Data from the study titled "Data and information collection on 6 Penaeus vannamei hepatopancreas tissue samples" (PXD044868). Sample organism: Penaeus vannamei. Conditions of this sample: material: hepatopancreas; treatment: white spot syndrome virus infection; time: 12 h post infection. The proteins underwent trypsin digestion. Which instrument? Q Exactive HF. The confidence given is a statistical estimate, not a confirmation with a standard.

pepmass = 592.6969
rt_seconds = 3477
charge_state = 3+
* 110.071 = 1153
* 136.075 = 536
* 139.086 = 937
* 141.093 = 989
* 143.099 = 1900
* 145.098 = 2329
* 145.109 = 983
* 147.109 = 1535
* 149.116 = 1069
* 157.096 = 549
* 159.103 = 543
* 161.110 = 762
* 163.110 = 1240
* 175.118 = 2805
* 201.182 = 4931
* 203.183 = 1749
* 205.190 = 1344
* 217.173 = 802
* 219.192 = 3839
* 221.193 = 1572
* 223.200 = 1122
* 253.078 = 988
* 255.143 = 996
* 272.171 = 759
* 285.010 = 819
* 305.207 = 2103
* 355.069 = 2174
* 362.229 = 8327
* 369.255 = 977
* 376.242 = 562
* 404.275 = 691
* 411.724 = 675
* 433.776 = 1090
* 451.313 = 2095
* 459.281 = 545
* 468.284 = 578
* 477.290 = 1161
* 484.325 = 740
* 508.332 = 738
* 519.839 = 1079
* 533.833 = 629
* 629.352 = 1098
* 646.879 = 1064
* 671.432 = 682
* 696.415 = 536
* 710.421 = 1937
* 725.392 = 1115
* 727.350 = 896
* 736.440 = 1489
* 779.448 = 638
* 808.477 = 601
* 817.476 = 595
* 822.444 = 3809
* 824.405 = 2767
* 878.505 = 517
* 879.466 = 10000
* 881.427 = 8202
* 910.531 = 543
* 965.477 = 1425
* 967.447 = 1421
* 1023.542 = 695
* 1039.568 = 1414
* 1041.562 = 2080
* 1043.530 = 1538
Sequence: (itraq8)-K(itraq8)ESLPEVIPR [90%]
Mods: an iTRAQ 8-plex tag on the N-terminus and an iTRAQ 8-plex tag on K1
Formula: C66[13C]14H138N20[15N]2O22
Calculated monoisotopic mass: 1775.0766 Da
Precursor mass error: -4.4 ppm
Share of listed intensity explained: 14%
Bond coverage: 8 of 9
Species: Penaeus vannamei
Neutral mass: 1775.069 Da
Specificity: one end was not made by the enzyme
Peak annotations:
175.118 → y1
710.421 → y6
1039.568 → y9
477.290 → b3²⁺
433.776 → b2²⁺
646.879 → b6²⁺
255.143 → y2-NH3
369.255 → b1²⁺
272.171 → y2
484.325 → y4
533.833 → b4²⁺
468.284 → b3-H2O²⁺
910.531 → y8
696.415 → b7²⁺